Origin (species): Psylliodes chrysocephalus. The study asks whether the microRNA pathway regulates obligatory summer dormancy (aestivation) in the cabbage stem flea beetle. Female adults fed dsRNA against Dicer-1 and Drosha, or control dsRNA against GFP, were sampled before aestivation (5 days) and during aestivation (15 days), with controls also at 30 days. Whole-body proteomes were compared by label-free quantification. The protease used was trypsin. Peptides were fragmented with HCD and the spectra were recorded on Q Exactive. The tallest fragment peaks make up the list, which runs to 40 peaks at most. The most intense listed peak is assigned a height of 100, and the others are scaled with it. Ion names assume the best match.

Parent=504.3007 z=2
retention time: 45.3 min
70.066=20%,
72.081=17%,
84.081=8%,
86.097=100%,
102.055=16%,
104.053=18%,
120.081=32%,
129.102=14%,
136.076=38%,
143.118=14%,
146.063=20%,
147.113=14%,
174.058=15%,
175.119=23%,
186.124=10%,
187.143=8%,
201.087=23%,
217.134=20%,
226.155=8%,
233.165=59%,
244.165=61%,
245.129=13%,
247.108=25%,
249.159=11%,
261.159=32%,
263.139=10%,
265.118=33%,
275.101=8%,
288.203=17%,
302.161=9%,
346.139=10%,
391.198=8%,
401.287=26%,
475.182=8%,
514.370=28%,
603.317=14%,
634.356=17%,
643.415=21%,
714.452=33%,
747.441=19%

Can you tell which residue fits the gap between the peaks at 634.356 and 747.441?
Gap 113.085: leucine or isoleucine (L/I), residue mass 113.084.

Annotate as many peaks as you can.
147.113 is y1 +K | 244.165 is y2 +P | 634.356 is y6 | 747.441 is y7 +I | 261.159 is b2 +IF | 129.102 is y1-H2O | 226.155 is y2-H2O | 233.165 is a2 | 391.198 is int(IYGG) | 70.066 is immonium P | 84.081 is immonium K-NH3 | 86.097 is immonium L/I | 120.081 is immonium F | 136.076 is immonium Y

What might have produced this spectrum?
IFIYGGIPK
How sure: 0.98
Lower-ranked matches: -
Looks chimeric with: EYAELLLR, charge 2, m/z 503.78; its peaks: 175.119 is y1 | 288.203 is y2 | 401.287 is y3 | 514.370 is y4 | 643.415 is y5 | 714.452 is y6